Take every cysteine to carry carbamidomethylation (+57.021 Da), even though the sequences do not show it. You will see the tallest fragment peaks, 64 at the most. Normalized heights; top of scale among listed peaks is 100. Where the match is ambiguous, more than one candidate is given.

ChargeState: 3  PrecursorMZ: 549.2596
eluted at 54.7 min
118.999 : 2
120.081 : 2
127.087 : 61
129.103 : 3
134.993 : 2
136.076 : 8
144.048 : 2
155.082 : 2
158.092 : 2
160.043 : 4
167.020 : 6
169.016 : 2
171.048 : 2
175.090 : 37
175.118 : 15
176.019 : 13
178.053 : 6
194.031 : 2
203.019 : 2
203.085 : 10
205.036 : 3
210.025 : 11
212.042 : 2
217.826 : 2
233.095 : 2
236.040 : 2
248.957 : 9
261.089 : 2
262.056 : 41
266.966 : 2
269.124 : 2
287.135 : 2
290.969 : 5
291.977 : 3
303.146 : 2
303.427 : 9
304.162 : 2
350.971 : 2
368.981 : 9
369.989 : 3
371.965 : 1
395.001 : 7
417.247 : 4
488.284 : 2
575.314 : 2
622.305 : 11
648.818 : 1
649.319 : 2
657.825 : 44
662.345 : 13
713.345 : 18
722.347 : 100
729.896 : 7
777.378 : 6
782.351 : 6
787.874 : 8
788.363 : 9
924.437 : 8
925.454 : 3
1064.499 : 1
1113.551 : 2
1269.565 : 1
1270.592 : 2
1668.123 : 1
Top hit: AMEAYRFDSSALER
Confidence in the match: 0.99
PTMs: none | Elemental formula: C70H108N20O24S | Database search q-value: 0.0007 | Neutral mass: 1644.757 Da
Ion assignments: y12++ (722.347), y11++ (657.825), a2+ (175.090), y12-H2O++ (713.345), y1+ (175.118), y6+ (662.345), y10++ (622.305), b2+ (203.085), y13++ (787.874), immonium Y (136.076), y8+ (924.437), y7+ (777.378), y3+ (417.247), y1-NH3+ (158.092), y4+ (488.284), y5+ (575.314), immonium F (120.081), int ME (261.089), y2+ (304.162), y2-NH3+ (287.135), y11-NH3++ (649.319), int ME-CO (233.095), y11-H2O++ (648.818)

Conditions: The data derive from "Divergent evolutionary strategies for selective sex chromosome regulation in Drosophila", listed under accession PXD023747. Sampled organism(s): Drosophila virilis. The sample: treatment: FLAG pull-down of MSL2vir-FLAG; extract: anti-FLAG affinity purification, on-bead tryptic digest. Digested with trypsin. Spectra were recorded on Q Exactive HF using HCD fragmentation.